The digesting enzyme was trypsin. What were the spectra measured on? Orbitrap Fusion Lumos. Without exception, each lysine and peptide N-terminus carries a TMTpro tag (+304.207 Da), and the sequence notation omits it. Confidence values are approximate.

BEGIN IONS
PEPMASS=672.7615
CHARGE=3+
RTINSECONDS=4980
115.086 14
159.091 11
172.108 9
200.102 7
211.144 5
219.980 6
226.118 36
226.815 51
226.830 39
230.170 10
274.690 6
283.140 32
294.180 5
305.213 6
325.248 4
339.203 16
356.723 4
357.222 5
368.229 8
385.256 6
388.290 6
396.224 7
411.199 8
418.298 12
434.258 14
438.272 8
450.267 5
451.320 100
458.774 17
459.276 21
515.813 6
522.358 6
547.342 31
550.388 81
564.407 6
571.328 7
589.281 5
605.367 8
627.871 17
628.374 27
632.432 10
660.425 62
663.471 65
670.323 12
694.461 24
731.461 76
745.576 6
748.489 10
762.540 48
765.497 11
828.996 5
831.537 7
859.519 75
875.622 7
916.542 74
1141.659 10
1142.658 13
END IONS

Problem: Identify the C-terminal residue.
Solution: Lysine, K.

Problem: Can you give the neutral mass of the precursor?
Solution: 2015.263 Da, calculated as (m/z − 1.00728) × 3.

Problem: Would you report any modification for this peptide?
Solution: No, nothing to report.

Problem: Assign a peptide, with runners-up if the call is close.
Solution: ELIAQGPQIVLVK (prob. 99%)

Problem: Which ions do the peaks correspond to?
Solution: 451.320 = y1 | 550.388 = y2 | 731.461 = b4 | 859.519 = b5 | 916.542 = b6 | 663.471 = y3 | 660.425 = b3 | 762.540 = y4 | 226.118 = int PQ | 283.140 = int QGP | 547.342 = b2 | 339.203 = int PQI | 434.258 = b1 | 1142.658 = b8 isotope | 1141.659 = b8 | 632.432 = a3 | 172.108 = int AQ-CO | 411.199 = int QGPQ | 438.272 = int PQIV | 875.622 = y5 | 396.224 = int GPQI | 200.102 = int AQ | 305.213 = tag ion

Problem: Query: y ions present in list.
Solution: y1, y2, y3, y4 and y5.

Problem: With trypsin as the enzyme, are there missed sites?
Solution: The peptide contains none.

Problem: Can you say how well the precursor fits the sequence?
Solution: The calculated value is m/z 672.7619, and the resulting error is -0.7 ppm.

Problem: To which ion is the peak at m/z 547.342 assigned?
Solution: What appears at m/z 547.342 is b2, namely the first 2 residues (EL), charge 1+.